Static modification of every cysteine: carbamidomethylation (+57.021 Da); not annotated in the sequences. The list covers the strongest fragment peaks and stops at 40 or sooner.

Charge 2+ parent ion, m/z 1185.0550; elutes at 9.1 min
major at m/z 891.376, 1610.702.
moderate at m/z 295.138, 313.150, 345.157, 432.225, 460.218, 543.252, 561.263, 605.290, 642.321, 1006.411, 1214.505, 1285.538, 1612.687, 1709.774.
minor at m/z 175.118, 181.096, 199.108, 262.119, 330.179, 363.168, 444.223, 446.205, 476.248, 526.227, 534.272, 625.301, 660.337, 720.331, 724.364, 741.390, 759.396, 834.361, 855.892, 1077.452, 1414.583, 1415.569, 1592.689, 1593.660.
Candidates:
#1 PTNFTVVPVEAHADGGGDETAER	0.99
Modifications: none; Molecular formula: C100H153N29O38; Calculated mass: 2368.0931 Da; Explained intensity: 88%; Backbone bonds with an ion: 16 of 22; Observed mass: 2368.095 Da
Fragment annotation: 175.12 y1 | 181.10 b2-H2O | 199.11 b2 | 262.12 internal NF | 295.14 b3-H2O | 313.15 b3 | 345.16 internal TNF-H2O | 363.17 internal TNF | 432.23 a4 | 460.22 b4 | 476.25 y4 | 543.25 b5-H2O | 561.26 b5 | 605.29 y5 | 642.32 b6-H2O | 660.34 b6 | 741.39 b7-H2O | 759.40 b7 | 834.36 y8 | 891.38 y9 | 1006.41 y10 | 1077.45 y11 | 1214.51 y12 | 1285.54 y13 | 1414.58 y14 | 1592.69 y16-H2O | 1593.66 y16-NH3 | 1610.70 y16 | 1709.77 y17

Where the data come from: Recorded for this sample: material: cells. Cleavage enzyme: trypsin. Mass spectrometer used: Orbitrap Fusion Lumos.